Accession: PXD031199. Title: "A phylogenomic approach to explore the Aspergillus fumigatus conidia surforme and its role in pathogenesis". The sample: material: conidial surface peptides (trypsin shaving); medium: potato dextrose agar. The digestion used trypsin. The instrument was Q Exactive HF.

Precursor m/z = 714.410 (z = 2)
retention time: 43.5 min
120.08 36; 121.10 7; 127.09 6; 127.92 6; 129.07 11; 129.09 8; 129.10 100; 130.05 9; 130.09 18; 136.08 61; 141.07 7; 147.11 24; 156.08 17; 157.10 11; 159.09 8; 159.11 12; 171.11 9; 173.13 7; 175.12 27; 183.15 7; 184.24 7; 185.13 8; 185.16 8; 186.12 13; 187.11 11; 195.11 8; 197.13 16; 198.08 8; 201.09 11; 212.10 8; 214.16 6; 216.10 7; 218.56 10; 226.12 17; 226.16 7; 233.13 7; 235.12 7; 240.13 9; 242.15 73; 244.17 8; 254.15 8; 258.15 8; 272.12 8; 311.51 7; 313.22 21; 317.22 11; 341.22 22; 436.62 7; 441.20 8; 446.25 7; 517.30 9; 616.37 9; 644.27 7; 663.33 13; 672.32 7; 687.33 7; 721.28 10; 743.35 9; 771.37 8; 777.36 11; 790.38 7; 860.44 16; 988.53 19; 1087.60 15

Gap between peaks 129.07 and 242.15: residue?
Difference 113.08, in line with leucine or isoleucine (L/I) (residue mass 113.08).

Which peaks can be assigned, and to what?
129.10 is y1-H2O | 242.15 is b3 | 147.11 is y1 | 341.22 is b4 | 313.22 is a4 | 988.53 is y9 | 130.09 is y1-NH3 | 860.44 is y8 | 1087.60 is y10 | 317.22 is y3 | 129.07 is b2 | 517.30 is y5 | 616.37 is y6 | 272.12 is internal-AEA | 214.16 is a3

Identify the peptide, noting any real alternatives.
- GAIVVKEDVAEAVK | 99%

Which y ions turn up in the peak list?
y1, y3, y5, y6, y8, y9 and y10.

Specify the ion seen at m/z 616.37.
m/z 616.37 corresponds to y6, i.e. the last 6 residues (VAEAVK), charge 1+.